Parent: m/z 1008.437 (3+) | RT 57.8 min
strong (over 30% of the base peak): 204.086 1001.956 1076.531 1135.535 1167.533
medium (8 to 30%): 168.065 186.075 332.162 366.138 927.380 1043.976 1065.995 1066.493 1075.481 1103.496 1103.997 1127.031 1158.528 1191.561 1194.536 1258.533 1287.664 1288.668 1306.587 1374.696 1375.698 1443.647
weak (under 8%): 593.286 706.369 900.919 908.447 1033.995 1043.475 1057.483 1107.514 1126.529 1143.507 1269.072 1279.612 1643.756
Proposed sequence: ALM[+15.9949]PFDSLHDDPC[+57.0215]LLTN[+892.3172]R
Reliability: probable, 90%
Next best: none
Modifications: oxidation on M3, carbamidomethylation on C13 and an N-glycan of composition HexNAc2Hex3 on N17 | Elemental formula: C125H199N27O55S2 | Monoisotopic mass: 3022.3046 Da | Intensity explained: 46% | Bond coverage: 4 of 17 | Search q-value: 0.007 | Protein: Myeloperoxidase (Mpo, P11247) | Position in protein: 349-366 | Taxon: Mus musculus | Precursor neutral mass: 3022.289 Da | Order not fixed by the main ion series: A1-M3, P4-H9, P12-R18
Labelled peaks: y9 1103.50; b3 +ALM[+15.9949] 332.16; b10 1143.51; b11 +D 1258.53; b11-64 1194.54; HexNAc-2H2O oxonium 168.07; HexNAc-H2O oxonium 186.08; HexNAc oxonium 204.09; HexHexNAc oxonium 366.14; Y0^2 1066.00; Y1^2 1167.53; Y2^2 1269.07; Y0^2+i 1066.49

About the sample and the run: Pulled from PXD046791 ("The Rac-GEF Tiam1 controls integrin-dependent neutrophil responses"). Sample from Mus musculus. Recorded for this sample: material: neutrophils; treatment: fMLP; bait GST-Rac1-G15A; extract: GST-Rac1-G15A pull-down, high-pH reversed-phase fractions. Proteolytic enzyme: trypsin. The instrument in this experiment was Orbitrap Fusion Lumos; ions were fragmented by HCD.